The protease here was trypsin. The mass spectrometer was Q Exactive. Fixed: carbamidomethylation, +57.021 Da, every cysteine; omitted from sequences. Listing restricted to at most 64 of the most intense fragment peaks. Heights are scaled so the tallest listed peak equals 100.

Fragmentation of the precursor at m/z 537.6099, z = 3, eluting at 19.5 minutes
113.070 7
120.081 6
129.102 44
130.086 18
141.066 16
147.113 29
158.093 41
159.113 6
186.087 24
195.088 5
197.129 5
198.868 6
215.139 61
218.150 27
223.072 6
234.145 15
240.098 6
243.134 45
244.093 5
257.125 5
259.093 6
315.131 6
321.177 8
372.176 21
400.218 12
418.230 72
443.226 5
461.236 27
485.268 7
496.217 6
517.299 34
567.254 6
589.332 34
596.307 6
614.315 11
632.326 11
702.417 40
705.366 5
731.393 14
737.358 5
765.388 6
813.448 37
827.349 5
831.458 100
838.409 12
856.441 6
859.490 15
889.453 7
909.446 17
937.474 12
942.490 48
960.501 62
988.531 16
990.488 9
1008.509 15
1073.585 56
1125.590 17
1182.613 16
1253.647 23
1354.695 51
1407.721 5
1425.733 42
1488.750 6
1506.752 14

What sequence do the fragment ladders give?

Neutral precursor mass: 1609.808 Da, from m/z 537.6099 at charge 3+.

Starting from water plus a proton (19.018), the y series reads from the C-terminus:
y1 147.113: +128.095 = K
y2 234.145: +87.032 = S
y3 321.177: +87.032 = S
y4 418.230: +97.053 = P
y5 517.299: +99.069 = V
y6 632.326: +115.027 = D
y7 731.393: +99.067 = V
y8 859.490: +128.097 = K
y9 988.531: +129.041 = E
y10 1125.590: +137.059 = H
y11 1182.613: +57.023 = G
y12 1253.647: +71.034 = A
y13 1354.695: +101.048 = T
y14 1425.733: +71.038 = A
From the last y ion to the whole peptide (MH+): 185.08 = possibly A + N, or G + Q

With a proton (1.007) as the starting point, the b ladder from the N-terminus reads:
b2 186.087: +185.080 = possibly A + N, or G + Q
b3 257.125: +71.038 = A

That gives <185.080>ATAGHEKVDVPSSK; these steps do not settle the rest.

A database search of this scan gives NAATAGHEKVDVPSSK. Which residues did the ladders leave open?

The gap of 185.080 is NA, calculated 185.080.
Total: 1609.806 Da calculated, 1609.808 Da from the precursor.

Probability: 0.99
Fragment matches: 147.113: y1 | 234.145: y2 | 321.177: y3 | 418.230: y4 | 517.299: y5 | 632.326: y6 | 731.393: y7 | 859.490: y8 | 988.531: y9 | 1125.590: y10 | 1182.613: y11 | 1253.647: y12 | 1354.695: y13 | 1425.733: y14 | 186.087: b2 | 257.125: b3 | 129.102: y1-H2O | 130.086: y1-NH3 | 400.218: y4-H2O | 614.315: y6-H2O | 1407.721: y14-H2O | 240.098: b3-NH3 | 158.093: a2
Probably co-isolated: LEELKNEAK (2+, m/z 537.30): 218.150: y2 | 243.134: b2 | 372.176: b3 | 461.236: y4 | 589.332: y5 | 702.417: y6 | 831.458: y7 | 856.441: b7 | 960.501: y8